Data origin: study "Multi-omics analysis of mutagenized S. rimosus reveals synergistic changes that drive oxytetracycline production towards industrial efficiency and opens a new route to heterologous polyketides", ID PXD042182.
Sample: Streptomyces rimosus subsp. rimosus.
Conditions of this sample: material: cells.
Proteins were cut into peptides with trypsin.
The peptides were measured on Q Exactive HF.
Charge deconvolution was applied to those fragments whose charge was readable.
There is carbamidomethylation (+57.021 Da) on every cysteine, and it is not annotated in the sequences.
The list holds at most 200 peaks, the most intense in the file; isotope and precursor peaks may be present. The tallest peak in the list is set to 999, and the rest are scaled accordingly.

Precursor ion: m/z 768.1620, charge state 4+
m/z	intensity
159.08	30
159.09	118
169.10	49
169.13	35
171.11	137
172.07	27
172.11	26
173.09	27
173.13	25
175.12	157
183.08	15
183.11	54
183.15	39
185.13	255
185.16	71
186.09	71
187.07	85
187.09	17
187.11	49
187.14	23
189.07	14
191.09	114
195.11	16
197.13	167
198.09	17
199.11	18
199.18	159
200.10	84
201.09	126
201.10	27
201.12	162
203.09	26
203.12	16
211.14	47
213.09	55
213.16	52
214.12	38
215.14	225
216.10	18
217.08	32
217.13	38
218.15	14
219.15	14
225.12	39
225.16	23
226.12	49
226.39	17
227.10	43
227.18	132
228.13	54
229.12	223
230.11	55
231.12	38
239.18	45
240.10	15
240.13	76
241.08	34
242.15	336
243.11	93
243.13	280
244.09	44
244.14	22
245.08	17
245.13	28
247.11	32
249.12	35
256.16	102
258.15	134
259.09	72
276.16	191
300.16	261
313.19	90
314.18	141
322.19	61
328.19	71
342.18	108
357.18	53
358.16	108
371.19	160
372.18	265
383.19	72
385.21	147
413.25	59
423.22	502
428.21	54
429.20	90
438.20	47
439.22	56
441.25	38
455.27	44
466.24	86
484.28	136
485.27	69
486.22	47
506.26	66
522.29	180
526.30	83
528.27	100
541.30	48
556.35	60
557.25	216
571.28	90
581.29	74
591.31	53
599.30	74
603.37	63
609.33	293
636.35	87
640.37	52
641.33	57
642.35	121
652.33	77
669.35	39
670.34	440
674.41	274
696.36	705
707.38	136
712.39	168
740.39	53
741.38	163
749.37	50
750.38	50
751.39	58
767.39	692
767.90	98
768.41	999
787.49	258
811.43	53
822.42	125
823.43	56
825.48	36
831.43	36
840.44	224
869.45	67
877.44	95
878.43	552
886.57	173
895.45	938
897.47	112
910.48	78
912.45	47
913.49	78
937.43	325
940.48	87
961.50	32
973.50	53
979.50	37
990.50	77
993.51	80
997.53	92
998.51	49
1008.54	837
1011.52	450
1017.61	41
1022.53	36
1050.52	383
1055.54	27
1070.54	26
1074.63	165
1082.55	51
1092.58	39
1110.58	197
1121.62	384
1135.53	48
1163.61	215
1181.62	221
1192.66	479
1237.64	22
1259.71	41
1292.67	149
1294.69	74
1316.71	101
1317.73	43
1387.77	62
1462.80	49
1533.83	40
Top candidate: AIAEVLDLDGVGAMVDIAGGQGMVLATLLEK (fairly confident, 90%)
PTMs: none; Calculated mass: 3068.6138 Da; Mass error: +1.7 ppm; Cleavages seen: 18 of 30; Source protein: Multifunctional cyclase-dehydratase-3-O-methyl transferase TcmN (tcmN1, A0ABY3YTA2); Protein's organism: Streptomyces rimosus; Neutral mass: 3068.619 Da; Order taken from the database: A1-I2, L6-D7, V11-I17, G20-Q21, T27-L29, E30-K31
Annotation: 185.13: b2, 256.16: b3, 258.15: y2-H2O, 276.16: y2, 385.21: b4, 484.28: b5, 603.37: y5, 674.41: y6, 712.39: b7, 787.49: y7, 825.48: b8, 886.57: y8, 940.48: b9, 979.50: b10-H2O, 997.53: b10, 1017.61: y9, 1074.63: y10, 1259.71: y12, 1316.71: y13, 1387.77: y14